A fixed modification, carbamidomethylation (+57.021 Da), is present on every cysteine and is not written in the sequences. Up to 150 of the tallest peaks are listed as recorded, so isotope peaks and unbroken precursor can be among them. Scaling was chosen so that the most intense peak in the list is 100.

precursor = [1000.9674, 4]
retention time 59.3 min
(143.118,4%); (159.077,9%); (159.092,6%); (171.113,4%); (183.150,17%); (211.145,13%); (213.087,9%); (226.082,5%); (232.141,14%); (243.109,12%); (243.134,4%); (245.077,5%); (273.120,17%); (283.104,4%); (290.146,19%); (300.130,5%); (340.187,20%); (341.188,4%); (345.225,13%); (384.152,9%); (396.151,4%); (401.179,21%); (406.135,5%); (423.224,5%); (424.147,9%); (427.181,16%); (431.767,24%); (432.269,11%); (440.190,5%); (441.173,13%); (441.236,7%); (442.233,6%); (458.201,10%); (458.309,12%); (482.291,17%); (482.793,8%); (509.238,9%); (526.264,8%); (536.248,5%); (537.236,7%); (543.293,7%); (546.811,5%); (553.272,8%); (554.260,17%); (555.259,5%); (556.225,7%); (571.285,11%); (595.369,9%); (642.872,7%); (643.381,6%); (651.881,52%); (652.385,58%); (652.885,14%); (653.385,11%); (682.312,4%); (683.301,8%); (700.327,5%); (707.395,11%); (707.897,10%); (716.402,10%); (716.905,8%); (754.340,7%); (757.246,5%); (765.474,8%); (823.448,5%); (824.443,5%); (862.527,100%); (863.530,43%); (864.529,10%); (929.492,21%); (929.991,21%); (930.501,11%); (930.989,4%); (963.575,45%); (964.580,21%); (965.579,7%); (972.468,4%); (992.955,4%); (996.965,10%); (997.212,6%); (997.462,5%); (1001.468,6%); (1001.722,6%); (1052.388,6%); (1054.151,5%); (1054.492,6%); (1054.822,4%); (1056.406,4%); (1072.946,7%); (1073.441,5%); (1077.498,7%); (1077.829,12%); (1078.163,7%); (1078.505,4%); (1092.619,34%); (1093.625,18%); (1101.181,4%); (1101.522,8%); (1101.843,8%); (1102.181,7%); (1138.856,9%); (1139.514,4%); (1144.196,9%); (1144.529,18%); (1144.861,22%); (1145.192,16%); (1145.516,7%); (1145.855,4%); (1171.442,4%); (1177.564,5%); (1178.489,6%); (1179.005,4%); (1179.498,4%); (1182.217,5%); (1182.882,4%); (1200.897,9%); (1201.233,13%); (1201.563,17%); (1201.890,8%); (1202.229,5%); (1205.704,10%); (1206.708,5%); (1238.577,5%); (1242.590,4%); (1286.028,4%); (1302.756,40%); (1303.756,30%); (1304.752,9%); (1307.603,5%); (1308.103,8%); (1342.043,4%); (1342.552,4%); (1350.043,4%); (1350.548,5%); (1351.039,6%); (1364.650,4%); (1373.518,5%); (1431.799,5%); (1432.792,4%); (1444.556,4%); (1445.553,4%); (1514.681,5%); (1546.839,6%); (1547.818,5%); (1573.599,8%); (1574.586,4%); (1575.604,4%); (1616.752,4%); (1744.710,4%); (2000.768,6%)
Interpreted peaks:
232.14  y(2) +GR
345.23  y(3) +L
458.31  y(4) +I
595.37  y(5) +H
652.39  y(6) +G
765.47  y(7) +L
862.53  y(8) +P
431.77  y(8) 2+
963.58  y(9) +T
482.29  y(9) 2+
1092.62  y(10) +E
546.81  y(10) 2+
1205.70  y(11) +L
1302.76  y(12) +P
651.88  y(12) 2+
1431.80  y(13) +E
716.40  y(13) 2+
1546.84  y(14) +D
823.45  y(15) 2+ +V
929.49  y(17) 2+ +PD
1177.56  y(21) 2+
1307.60  y(23) 2+ +ME
1077.50  y(28) 3+
1101.18  y(29) 3+ +A
1144.20  y(30) 3+ +E
1200.90  y(32) 3+ +GI
159.08  b(2) +TG
273.12  b(3) +N
401.18  b(4) +Q
458.20  b(5) +G
571.29  b(6) +I
700.33  b(7) +E
1178.49  b(21) 2+
1350.04  b(24) 2+ +VDE
642.87  y(12)-H2O 2+
707.40  y(13)-H2O 2+
384.15  b(4)-NH3
440.19  b(5)-H2O
441.17  b(5)-NH3
553.27  b(6)-H2O
554.26  b(6)-NH3
682.31  b(7)-H2O
683.30  b(7)-NH3
754.34  b(8)-NH3
543.29  a(6)
143.12  internal GI-CO
171.11  internal GI
183.15  internal PL-CO
211.15  internal PL
213.09  internal DP
243.11  internal NQ
243.13  internal IE
245.08  internal ED
300.13  internal GNQ
340.19  internal EPL
396.15  internal EHE
427.18  internal DPDV
441.24  internal PLET
556.23  internal PDVDE
159.09  imm. W
341.19  internal EPL 13C
432.27  y(8) 2+ 13C
482.79  y(9) 2+ 13C
555.26  b(6)-NH3 13C
653.39  y(6) 13C
707.90  y(13)-H2O 2+ 13C
716.91  y(13) 2+ 13C
863.53  y(8) 13C
864.53  y(8) 13C2
929.99  y(17) 2+ 13C
930.50  y(17) 2+ 13C2
964.58  y(9) 13C
965.58  y(9) 13C2
1077.83  y(28) 3+ 13C
1078.16  y(28) 3+ 13C2
1078.51  y(28) 3+ 13C3
1093.63  y(10) 13C
1101.52  y(29) 3+ 13C
1144.53  y(30) 3+ 13C
1144.86  y(30) 3+ 13C2
1145.19  y(30) 3+ 13C3
1201.23  y(32) 3+ 13C
1201.56  y(32) 3+ 13C2
1201.89  y(32) 3+ 13C3
1206.71  y(11) 13C
1303.76  y(12) 13C
1304.75  y(12) 13C2
1308.10  y(23) 2+ 13C
1350.55  b(24) 2+ 13C
1351.04  b(24) 2+ 13C2
1432.79  y(13) 13C
Sequence: TGNQGIEAAMDWLMEHEDDPDVDEPLETPLGHILGR
Assignment confidence: 0.99
Competing matches: none
Elemental formula: C171H262N46O61S2; Calculated mass: 3999.8255 Da; Precursor error: +3.7 ppm; Intensity explained: 78%; Bond coverage: 24 of 35; From protein: UBX domain-containing protein 1 (UBXN1, Q04323); Protein positions: 27-62; Species: Homo sapiens; Observed mass: 3999.840 Da; Order not fixed by the main ion series: T1-G2, A9-L13, M14-E15, H16-D19, P20-D21, G35-R36

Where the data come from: Source species: Homo sapiens. Acquired with HCD fragmentation.